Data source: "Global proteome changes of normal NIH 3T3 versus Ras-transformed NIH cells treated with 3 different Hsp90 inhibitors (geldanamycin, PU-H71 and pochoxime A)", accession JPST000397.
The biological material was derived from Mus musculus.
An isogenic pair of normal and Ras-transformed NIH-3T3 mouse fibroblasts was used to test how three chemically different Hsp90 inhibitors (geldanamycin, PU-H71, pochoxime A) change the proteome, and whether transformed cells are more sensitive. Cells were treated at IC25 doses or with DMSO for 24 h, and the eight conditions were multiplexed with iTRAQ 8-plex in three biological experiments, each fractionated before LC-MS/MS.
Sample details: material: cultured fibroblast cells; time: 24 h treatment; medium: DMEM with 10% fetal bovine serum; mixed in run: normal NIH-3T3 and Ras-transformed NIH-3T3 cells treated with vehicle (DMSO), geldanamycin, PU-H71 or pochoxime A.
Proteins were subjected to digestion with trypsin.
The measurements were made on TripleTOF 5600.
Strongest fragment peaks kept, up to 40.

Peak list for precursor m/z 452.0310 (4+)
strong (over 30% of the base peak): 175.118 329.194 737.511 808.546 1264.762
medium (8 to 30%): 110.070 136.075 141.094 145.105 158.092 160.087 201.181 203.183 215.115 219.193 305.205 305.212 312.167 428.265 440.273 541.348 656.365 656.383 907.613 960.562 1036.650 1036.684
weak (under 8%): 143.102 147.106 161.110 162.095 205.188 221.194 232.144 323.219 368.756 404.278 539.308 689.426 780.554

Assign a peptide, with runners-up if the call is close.
1) (itraq8)-K(itraq8)AVELDLVPGR - near certain, 99%

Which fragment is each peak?
ion	m/z
y1-17	158.09
y1	175.12
y2-17	215.12
y2	232.14
cleaved tag	305.21
y3-17	312.17
y3	329.19
y4	428.27
y5	541.35
y6	656.37
b7^2	689.43
b1	737.51
a2	780.55
b2	808.55
b3	907.61
b4	1036.65
b6	1264.76

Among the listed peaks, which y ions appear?
y1, y2, y3, y4, y5 and y6.

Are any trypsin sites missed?
The count is 1, after K1.

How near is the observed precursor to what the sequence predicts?
From the calculated m/z, 452.0331, an error of -4.6 ppm follows.